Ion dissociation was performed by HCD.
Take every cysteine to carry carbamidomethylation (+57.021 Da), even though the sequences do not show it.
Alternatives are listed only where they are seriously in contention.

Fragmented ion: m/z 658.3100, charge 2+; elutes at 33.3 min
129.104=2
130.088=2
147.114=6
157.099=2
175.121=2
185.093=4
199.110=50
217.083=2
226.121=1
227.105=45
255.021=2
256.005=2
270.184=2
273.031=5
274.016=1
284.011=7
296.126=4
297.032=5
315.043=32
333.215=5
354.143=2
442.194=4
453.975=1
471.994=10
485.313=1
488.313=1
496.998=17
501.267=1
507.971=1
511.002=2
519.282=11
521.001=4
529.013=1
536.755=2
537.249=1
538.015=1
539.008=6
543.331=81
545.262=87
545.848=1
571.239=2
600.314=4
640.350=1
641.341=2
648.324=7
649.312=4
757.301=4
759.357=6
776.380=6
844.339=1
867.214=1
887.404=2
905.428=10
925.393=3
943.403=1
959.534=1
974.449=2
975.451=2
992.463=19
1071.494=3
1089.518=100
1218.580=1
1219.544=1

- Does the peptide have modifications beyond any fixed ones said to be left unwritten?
  The answer is no.

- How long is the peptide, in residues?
  The peptide has 12 residues.

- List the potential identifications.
    PEPSEQEGESVK (prob. 0.99)

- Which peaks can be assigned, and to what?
  129.104 y1-18, 130.088 y1-17, 147.114 y1, 157.099 internal PS-28, 185.093 internal PS, 199.110 a2, 217.083 internal SE, 227.105 b2, 333.215 y3, 442.194 internal PSEQ, 501.267 y5-18, 519.282 y5, 545.262 y10^2, 571.239 internal PSEQE, 648.324 y6, 649.312 p-18^2, 759.357 y7-17, 776.380 y7, 905.428 y8, 974.449 y9-18, 975.451 y9-18 M+1, 992.463 y9, 1089.518 y10